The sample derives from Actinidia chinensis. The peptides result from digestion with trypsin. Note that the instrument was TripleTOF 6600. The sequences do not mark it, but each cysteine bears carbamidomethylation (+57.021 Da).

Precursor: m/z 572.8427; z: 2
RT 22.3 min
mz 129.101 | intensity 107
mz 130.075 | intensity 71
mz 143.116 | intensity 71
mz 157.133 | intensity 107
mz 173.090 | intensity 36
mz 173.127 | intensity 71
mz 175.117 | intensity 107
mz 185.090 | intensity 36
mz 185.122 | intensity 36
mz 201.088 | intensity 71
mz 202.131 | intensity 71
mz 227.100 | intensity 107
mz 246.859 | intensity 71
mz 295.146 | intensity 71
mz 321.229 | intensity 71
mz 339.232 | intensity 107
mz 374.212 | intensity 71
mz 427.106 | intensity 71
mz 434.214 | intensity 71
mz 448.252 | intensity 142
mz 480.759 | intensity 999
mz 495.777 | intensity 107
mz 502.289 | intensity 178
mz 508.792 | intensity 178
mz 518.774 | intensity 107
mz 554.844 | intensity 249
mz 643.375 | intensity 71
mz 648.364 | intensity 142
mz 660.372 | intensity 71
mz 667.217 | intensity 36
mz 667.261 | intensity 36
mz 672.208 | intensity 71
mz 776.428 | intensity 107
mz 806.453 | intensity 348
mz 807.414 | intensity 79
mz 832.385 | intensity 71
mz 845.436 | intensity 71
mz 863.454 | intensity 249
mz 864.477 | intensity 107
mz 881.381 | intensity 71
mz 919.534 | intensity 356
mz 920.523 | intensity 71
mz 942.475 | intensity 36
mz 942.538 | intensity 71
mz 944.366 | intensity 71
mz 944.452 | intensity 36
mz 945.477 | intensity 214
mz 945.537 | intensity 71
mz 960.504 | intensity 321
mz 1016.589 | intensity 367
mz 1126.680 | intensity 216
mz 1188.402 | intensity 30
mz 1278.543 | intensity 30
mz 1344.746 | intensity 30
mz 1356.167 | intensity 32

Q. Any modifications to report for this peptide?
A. No reportable modification.

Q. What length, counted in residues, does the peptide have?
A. Length: 10 residues.

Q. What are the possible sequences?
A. KPLYVAVAQR (99%)

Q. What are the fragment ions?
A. 175.117 is y1 | 321.229 is b3-H2O | 339.232 is b3 | 374.212 is y3 | 502.289 is b4 | 508.792 is y9++ | 643.375 is y6 | 806.453 is y7 | 919.534 is y8 | 1016.589 is y9

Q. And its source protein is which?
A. Polyadenylate-binding protein like (CEY00_Acc04954, A0A2R6RNT6), residues 380 to 389.

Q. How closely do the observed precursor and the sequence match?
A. By calculation the m/z is 572.8455, which means an error of -4.9 ppm.

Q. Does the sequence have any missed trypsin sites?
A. None.